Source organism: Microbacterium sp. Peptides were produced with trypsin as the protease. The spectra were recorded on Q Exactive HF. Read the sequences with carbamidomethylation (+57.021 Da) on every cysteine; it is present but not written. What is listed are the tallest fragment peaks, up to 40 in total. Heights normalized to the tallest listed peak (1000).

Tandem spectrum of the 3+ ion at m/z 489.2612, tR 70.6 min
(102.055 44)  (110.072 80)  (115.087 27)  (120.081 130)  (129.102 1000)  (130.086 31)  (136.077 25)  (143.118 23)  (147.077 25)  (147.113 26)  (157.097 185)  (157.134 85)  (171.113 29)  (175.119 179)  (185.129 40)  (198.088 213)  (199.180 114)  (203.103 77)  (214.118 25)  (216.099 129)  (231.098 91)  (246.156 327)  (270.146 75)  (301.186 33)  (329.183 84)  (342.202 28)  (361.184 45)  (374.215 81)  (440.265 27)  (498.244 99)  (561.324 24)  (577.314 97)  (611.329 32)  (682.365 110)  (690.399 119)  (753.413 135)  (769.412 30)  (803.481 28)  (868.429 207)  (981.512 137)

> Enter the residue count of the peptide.
The peptide is 15 residues long.

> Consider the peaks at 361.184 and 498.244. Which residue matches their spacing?
Difference 137.060, in line with histidine (H) (residue mass 137.059).

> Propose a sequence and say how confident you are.
GVGSALLDAALHDAR - high

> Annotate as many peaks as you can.
| m/z | ion |
|---|---|
| 110.072 | immonium H |
| 129.102 | a2 |
| 157.097 | b2 |
| 157.134 | internal AL-CO |
| 175.119 | y1 |
| 185.129 | internal AL |
| 198.088 | internal GSA-H2O |
| 214.118 | b3 |
| 216.099 | internal GSA |
| 246.156 | y2 |
| 329.183 | internal GSAL |
| 342.202 | internal LLD |
| 361.184 | y3 |
| 498.244 | y4 |
| 611.329 | y5 |
| 682.365 | y6 |
| 868.429 | y8 |
| 981.512 | y9 |

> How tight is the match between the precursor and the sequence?
m/z calculated: 489.2634. Resulting error: -4.6 ppm.

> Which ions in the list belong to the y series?
y1, y2, y3, y4, y5, y6, y8 and y9.